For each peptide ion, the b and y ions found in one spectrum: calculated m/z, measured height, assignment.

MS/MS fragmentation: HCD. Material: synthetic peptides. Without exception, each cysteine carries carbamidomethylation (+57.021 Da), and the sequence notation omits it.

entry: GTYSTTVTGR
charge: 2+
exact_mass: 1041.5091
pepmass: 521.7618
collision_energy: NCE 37
159.076 15 "b2"
175.119 11 "y1"
232.140 8 "y2"
322.140 2 "b3"
333.188 26 "y3"
409.172 2 "b4"
432.257 31 "y4"
533.304 61 "y5"
634.352 67 "y6"
721.384 100 "y7"
884.447 33 "y8"
$$$$

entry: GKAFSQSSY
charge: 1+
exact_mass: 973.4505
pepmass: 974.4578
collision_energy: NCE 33
182.081 22 "y1"
186.124 76 "b2"
257.161 65 "b3"
269.113 20 "y2"
356.145 25 "y3"
404.229 100 "b4"
484.204 21 "y4"
491.261 44 "b5"
571.236 25 "y5"
619.320 54 "b6"
706.352 50 "b7"
718.304 12 "y6"
793.384 31 "b8"
917.436 10 "y8"
$$$$

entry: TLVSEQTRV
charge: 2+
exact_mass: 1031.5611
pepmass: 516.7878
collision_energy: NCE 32
215.139 50 "b2"
274.187 1 "y2"
314.207 3 "b3"
375.235 4 "y3"
503.294 10 "y4"
632.336 13 "y5"
719.368 98 "y6"
818.437 100 "y7"
931.521 2 "y8"
$$$$

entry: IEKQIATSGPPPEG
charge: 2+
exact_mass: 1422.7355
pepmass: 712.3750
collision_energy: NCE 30
243.134 7 "b2"
302.135 43 "y3"
399.187 100 "y4"
496.240 86 "y5"
499.287 21 "b4"
553.262 21 "y6"
612.372 21 "b5"
640.294 7 "y7"
683.409 14 "b6"
741.341 14 "y8"
784.456 14 "b7"
812.378 21 "y9"
928.510 14 "b9"
1025.563 7 "b10"
1122.615 7 "b11"
$$$$

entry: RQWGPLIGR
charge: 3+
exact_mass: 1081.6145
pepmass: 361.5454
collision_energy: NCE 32
175.119 78 "y1"
232.140 38 "y2"
264.638 7 "b4^2"
278.184 8 "y5^2"
285.167 22 "b2"
345.224 82 "y3"
458.309 57 "y4"
471.246 8 "b3"
528.268 100 "b4"
555.361 34 "y5"
612.383 8 "y6"
625.320 2 "b5"
738.405 6 "b6"
$$$$

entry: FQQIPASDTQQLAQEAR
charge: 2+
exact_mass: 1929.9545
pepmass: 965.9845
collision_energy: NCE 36
175.119 5 "y1"
246.156 11 "y2"
276.134 77 "b2"
375.199 3 "y3"
404.193 47 "b3"
472.251 1 "y8^2"
503.257 4 "y4"
517.277 4 "b4"
574.294 8 "y5"
687.378 6 "y6"
707.850 2 "y13^2"
815.437 5 "y7"
943.496 5 "y8"
1044.543 24 "y9"
1159.570 5 "y10"
1246.602 8 "y11"
1317.639 5 "y12"
1414.692 100 "y13"
1527.776 5 "y14"
1655.835 2 "y15"
$$$$

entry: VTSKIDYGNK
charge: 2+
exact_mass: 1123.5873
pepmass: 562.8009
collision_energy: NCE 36
147.113 32 "y1"
201.123 34 "b2"
261.156 24 "y2"
318.177 29 "y3"
416.250 6 "b4"
419.227 23 "y7^2"
462.743 29 "y8^2"
481.241 100 "y4"
513.267 48 "y9^2"
529.334 11 "b5"
596.267 70 "y5"
644.361 15 "b6"
709.352 98 "y6"
837.446 30 "y7"
864.446 2 "b8"
924.479 78 "y8"
1025.526 30 "y9"
$$$$

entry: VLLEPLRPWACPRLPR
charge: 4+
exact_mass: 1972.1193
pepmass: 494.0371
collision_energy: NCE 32
213.160 7 "b2"
506.954 24 "y12^3"
549.968 14 "y13^3"
576.808 4 "y9^2"
587.663 100 "y14^3"
625.358 30 "y15^3"
759.927 2 "y12^2"
$$$$

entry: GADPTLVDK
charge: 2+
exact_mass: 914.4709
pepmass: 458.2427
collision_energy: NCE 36
129.066 100 "b2"
147.113 37 "y1"
244.093 27 "b3"
262.140 78 "y2"
336.700 38 "y6^2"
361.208 62 "y3"
474.292 43 "y4"
575.340 58 "y5"
672.393 83 "y6"
787.420 14 "y7"
$$$$

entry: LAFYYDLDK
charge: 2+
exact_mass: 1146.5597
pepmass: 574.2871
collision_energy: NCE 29
147.113 3 "y1"
185.128 45 "b2"
262.140 8 "y2"
332.197 9 "b3"
375.224 13 "y3"
482.227 11 "y7^2"
490.251 14 "y4"
653.314 58 "y5"
816.377 59 "y6"
963.446 100 "y7"
1034.483 42 "y8"
$$$$

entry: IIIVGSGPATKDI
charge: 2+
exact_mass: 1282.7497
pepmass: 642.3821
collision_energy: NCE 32
132.102 2 "y1"
227.175 100 "b2"
247.129 3 "y2"
322.684 1 "y6^2"
340.259 35 "b3"
375.224 11 "y3"
439.328 2 "b4"
476.271 9 "y4"
529.298 5 "y11^2"
644.361 14 "y6"
701.383 17 "y7"
788.415 13 "y8"
845.436 58 "y9"
944.505 41 "y10"
1057.589 39 "y11"
1170.673 2 "y12"
$$$$

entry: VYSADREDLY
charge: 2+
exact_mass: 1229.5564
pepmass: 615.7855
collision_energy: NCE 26
182.081 19 "y1"
263.139 25 "b2"
295.165 4 "y2"
350.171 5 "b3"
468.707 4 "b8^2"
525.249 3 "b9^2"
566.251 5 "y9^2"
692.336 1 "b6"
695.336 2 "y5"
810.363 7 "y6"
821.379 2 "b7"
881.400 12 "y7"
936.406 19 "b8"
968.432 100 "y8"
1049.490 21 "b9"
1131.495 14 "y9"
$$$$

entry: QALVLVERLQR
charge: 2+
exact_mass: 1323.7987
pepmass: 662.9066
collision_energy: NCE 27
175.119 100 "y1"
200.103 36 "b2"
303.178 8 "y2"
313.187 55 "b3"
400.741 4 "y6^2"
412.255 27 "b4"
416.262 19 "y3"
457.283 7 "y7^2"
506.817 7 "y8^2"
525.340 10 "b5"
563.359 19 "y9^2"
572.363 64 "y4"
598.877 12 "y10^2"
624.408 11 "b6"
701.405 10 "y5"
753.451 17 "b7"
800.474 14 "y6"
909.552 8 "b8"
913.558 17 "y7"
1012.626 12 "y8"
1022.636 8 "b9"
1125.710 6 "y9"
1150.694 48 "b10"
$$$$